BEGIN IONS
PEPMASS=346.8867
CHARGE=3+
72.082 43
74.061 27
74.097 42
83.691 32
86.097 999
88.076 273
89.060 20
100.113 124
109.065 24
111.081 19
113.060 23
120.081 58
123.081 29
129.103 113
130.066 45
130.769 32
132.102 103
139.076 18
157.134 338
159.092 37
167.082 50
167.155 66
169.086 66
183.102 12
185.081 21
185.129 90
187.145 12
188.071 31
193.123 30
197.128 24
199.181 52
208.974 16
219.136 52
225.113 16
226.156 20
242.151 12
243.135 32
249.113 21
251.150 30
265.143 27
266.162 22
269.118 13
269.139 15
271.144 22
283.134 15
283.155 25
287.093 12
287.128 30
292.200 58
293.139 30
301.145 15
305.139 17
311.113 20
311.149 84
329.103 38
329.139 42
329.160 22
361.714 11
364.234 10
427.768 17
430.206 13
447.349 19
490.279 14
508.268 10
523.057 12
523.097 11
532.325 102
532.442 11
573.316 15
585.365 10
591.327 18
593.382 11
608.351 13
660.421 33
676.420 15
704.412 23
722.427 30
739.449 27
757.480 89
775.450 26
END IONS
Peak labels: 132.10 [y1 +L], 532.33 [y4 +PRF], 660.42 [y5 +K], 757.48 [y6 +P], 427.77 [y7++ +P], 185.13 [b2 +AL], 157.13 [a2], 226.16 [internal PK], 86.10 [imm L/I], 120.08 [imm F]
Rank 1: ALPPKPRFL
Reliability: 99%
Mods: none | Monoisotopic mass: 1037.6386 Da | Mass error: -0.3 ppm | Share of listed intensity explained: 45% | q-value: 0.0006 | Neutral mass: 1037.638 Da | Order taken from the database: A1-L2, P6-F8

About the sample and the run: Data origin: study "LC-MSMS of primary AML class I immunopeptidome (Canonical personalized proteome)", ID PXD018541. The sample material stems from Homo sapiens. Digestion: none; peptides measured without protease treatment. Instrument for these spectra: Q Exactive HF.